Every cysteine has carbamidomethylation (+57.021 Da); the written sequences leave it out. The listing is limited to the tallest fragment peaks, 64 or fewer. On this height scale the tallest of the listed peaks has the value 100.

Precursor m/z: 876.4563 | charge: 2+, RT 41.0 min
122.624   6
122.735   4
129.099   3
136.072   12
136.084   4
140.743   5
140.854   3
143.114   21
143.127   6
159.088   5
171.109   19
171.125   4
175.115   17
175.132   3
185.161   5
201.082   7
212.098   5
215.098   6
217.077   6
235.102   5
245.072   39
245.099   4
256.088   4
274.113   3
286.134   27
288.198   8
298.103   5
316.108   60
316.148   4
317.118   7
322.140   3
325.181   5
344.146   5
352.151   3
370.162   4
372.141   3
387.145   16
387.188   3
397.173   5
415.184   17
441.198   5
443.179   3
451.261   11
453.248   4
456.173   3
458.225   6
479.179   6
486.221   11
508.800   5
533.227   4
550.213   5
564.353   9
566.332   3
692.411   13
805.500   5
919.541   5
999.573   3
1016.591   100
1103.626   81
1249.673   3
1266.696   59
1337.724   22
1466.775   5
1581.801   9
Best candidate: AVDEAYSPNIQLYIR
Estimated confidence: high, 99%
Mods: none; Elemental formula: C79H122N20O25; Monoisotopic mass: 1750.8890 Da; Precursor mass error: +5.2 ppm; Backbone bonds with an ion: 10 of 14; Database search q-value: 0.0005; Source protein: Vitellogenin A (VgA, A0A1L5LBJ0); Order not shown by the fragments: A1-V2, L12-R15
Identified fragments:
122.624   6 unassigned
122.735   4 unassigned
129.099   3 unassigned
136.072   12 unassigned
136.084   4 unassigned
140.743   5 unassigned
140.854   3 unassigned
143.114   21 unassigned
143.127   6 unassigned
159.088   5 unassigned
171.109   19 unassigned
171.125   4 unassigned
175.115   17 unassigned
175.132   3 unassigned
185.161   5 unassigned
201.082   7 unassigned
212.098   5 unassigned
215.098   6 unassigned
217.077   6 unassigned
235.102   5 unassigned
245.072   39 unassigned
245.099   4 unassigned
256.088   4 unassigned
274.113   3 unassigned
286.134   27 unassigned
288.198   8 unassigned
298.103   5 unassigned
316.108   60 unassigned
316.148   4 unassigned
317.118   7 unassigned
322.140   3 int. AYS
325.181   5 unassigned
344.146   5 int. VDE
352.151   3 unassigned
370.162   4 unassigned
372.141   3 unassigned
387.145   16 unassigned
387.188   3 a4
397.173   5 b4-H2O
415.184   17 b4
441.198   5 unassigned
443.179   3 unassigned
451.261   11 unassigned
453.248   4 int. PNIQ
456.173   3 unassigned
458.225   6 a5
479.179   6 int. DEAY
486.221   11 b5
508.800   5 y8²⁺
533.227   4 unassigned
550.213   5 unassigned
564.353   9 y4
566.332   3 int. PNIQL
692.411   13 y5
805.500   5 y6
919.541   5 y7
999.573   3 y8-NH3
1016.591   100 y8
1103.626   81 y9
1249.673   3 y10-NH3
1266.696   59 y10
1337.724   22 y11
1466.775   5 y12
1581.801   9 y13

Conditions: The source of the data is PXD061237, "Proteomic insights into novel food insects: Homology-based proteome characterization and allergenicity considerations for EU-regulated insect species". Conditions of this sample: material: dried whole insect powder. The proteins had been digested by trypsin. Acquisition instrument: Q Exactive HF.